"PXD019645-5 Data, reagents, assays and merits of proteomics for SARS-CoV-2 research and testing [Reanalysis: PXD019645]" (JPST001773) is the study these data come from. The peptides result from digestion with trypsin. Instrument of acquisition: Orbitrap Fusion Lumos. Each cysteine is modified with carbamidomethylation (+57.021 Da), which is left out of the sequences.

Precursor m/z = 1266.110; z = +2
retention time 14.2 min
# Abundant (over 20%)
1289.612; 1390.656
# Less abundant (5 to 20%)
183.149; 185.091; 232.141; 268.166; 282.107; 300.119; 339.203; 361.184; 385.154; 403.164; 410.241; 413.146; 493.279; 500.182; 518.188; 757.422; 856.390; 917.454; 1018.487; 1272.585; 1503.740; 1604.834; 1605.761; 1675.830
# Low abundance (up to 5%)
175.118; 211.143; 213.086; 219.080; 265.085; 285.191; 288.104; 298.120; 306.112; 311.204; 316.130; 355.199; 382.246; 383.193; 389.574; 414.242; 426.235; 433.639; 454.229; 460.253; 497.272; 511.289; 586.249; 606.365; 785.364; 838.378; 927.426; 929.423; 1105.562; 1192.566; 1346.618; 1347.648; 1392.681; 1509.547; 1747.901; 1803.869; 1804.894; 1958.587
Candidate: DPSMSPLGAATLTPSSTCPSLVEGR
Chance of being right: 0.99
Other candidates: none
Mods: only the fixed ones | Molecular formula: C105H175N29O39S2 | Monoisotopic mass: 2530.2043 Da | Cleavages seen: 18 of 24 | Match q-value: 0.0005 | Observed mass: 2530.205 Da
Annotation: 175.118 is y1; 232.141 is y2; 361.184 is y3; 460.253 is y4; 757.422 is y7; 917.454 is y8; 1018.487 is y9; 1192.566 is y11; 1289.612 is y12; 1390.656 is y13; 1503.740 is y14; 1675.830 is y16; 1803.869 is y18; 213.086 is b2; 300.119 is b3; 518.188 is b5; 785.364 is b8; 856.390 is b9; 927.426 is b10; 1272.585 is y12-NH3; 282.107 is b3-H2O; 413.146 is b4-H2O; 500.182 is b5-H2O; 838.378 is b9-H2O; 185.091 is a2; 183.149 is internal PL-CO; 211.143 is internal PL; 219.080 is internal SM; 268.166 is internal PLG; 298.120 is internal PSM-H2O; 306.112 is internal SMS; 316.130 is internal PSM; 339.203 is internal PLGA; 355.199 is internal SPLG; 403.164 is internal PSMS; 410.241 is internal PLGAA; 511.289 is internal PLGAAT